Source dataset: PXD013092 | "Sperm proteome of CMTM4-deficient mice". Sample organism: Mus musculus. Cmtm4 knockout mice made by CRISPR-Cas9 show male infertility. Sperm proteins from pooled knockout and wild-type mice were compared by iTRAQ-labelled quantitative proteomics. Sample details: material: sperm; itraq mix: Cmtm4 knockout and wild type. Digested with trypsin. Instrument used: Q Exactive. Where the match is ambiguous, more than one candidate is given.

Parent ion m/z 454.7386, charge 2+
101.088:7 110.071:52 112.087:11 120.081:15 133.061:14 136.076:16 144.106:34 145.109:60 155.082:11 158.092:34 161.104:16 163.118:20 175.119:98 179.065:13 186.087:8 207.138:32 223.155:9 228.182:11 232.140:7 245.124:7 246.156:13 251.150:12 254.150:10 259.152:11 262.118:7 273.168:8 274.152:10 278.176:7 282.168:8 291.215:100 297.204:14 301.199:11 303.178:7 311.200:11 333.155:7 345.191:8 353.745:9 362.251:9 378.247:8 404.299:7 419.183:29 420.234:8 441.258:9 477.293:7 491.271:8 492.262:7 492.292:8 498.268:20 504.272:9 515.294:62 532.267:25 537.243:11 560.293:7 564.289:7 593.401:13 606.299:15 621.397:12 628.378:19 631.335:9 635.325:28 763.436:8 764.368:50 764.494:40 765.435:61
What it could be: {"[iTRAQ4plex]-EAFNAGR": "98%"}
Modifications: an iTRAQ 4-plex tag on the N-terminus | Calculated mass: 907.4634 Da | Share of listed intensity explained: 27% | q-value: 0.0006 | Order not shown by the fragments: none
Matched peaks: 112.09 is Imm-R-NH3, 120.08 is Imm-F, 145.11 is whole tag, 158.09 is y1-NH3, 175.12 is y1, 232.14 is y2, 246.16 is a1, 274.15 is b1, 303.18 is y3, 333.16 is internal AFN, 345.19 is b2, 492.26 is b3, 564.29 is y5, 606.30 is b4, 635.33 is y6